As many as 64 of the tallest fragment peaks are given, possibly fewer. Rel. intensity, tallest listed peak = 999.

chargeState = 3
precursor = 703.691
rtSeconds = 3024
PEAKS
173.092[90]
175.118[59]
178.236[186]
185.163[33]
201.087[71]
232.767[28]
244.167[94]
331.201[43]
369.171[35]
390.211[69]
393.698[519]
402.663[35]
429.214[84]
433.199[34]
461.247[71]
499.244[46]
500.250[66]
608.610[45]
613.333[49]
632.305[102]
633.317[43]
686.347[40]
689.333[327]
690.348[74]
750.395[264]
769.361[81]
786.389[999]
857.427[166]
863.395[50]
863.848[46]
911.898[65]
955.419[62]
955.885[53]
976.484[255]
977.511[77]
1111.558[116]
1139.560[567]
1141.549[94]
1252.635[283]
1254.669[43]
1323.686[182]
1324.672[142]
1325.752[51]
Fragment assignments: 175.118 is y1 +R, 390.211 is y4 +AGS, 461.247 is y5 +A, 632.305 is y7 +GN, 689.333 is y8 +G, 786.389 is y9 +P, 393.698 is y9^2, 857.427 is y10 +A, 429.214 is y10^2, 500.250 is b4, 613.333 is b5 +L, 750.395 is b6 +H, 976.484 is b8 +PE, 1139.560 is b9 +Y, 1252.635 is b10 +I, 1323.686 is b11 +A, 769.361 is y9-17, 1111.558 is a9
Putative peptide: [Gln->pyro-Glu]-QIFQLHPEYIAPGGNAAGSR
Match probability: 99%
Mods: cyclisation to pyroglutamate on the N-terminus | Calculated monoisotopic mass: 2108.0439 Da | Share of listed intensity explained: 73% | Observed mass: 2108.051 Da | Residues the ladder does not order: Q1-Q4, P7-E8, G14-N15, A17-S19

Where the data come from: This one is from Pyropia haitanensis. Recorded for this sample: material: thalli; treatment: hydrated (control). Enzymatic digestion was performed using trypsin. The instrument in this experiment was Orbitrap Fusion Lumos; ions were fragmented by HCD.